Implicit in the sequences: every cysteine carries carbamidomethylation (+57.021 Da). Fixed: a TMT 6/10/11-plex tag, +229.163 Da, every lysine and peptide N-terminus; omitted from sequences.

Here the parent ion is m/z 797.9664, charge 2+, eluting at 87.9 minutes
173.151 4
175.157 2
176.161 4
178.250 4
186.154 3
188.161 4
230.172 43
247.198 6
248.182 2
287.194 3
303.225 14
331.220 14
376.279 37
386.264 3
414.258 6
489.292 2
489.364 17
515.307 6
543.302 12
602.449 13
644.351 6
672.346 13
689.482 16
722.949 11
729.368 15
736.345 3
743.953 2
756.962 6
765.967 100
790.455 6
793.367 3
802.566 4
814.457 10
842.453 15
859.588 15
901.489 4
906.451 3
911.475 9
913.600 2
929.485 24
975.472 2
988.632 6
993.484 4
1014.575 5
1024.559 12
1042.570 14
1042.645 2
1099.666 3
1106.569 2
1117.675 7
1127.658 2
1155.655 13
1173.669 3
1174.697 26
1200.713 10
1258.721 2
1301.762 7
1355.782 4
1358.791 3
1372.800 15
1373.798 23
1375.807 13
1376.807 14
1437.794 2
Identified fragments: 376.279 is y1, 489.364 is y2, 602.449 is y3, 689.482 is y4, 802.566 is y5, 859.588 is y6, 988.632 is y7, 1117.675 is y8, 331.220 is b1, 736.345 is b4, 793.367 is b5, 906.451 is b6, 993.484 is b7, 1106.569 is b8, 1099.666 is y8-H2O, 1200.713 is y9-CH4SO, 414.258 is b2-CH4SO, 543.302 is b3-CH4SO, 672.346 is b4-CH4SO, 729.368 is b5-CH4SO, 842.453 is b6-CH4SO, 929.485 is b7-CH4SO, 975.472 is b7-H2O, 1042.570 is b8-CH4SO, 1155.655 is b9-CH4SO, 303.225 is a1, 765.967 is precursor-CH4SO++, 230.172 is tag ion
Candidates, best first: {"TM(+15.99)EEGLSLIK": 0.99}
Modified residues: oxidation on M2 | Calculated mass: 1593.9053 Da | Mass error: +8.1 ppm | Share of listed intensity explained: 65% | Organism: Desulfitobacterium hafniense | Residues the ladder does not order: none

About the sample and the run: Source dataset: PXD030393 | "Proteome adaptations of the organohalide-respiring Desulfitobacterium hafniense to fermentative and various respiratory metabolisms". Taxon: Desulfitobacterium hafniense DCB-2. Conditions of this sample: strain: DCB-2; material: cells; extract: OFF-Gel peptide fraction; fraction: 01. Proteins were proteolysed with trypsin. MS/MS on Orbitrap Fusion Lumos, fragmentation by HCD.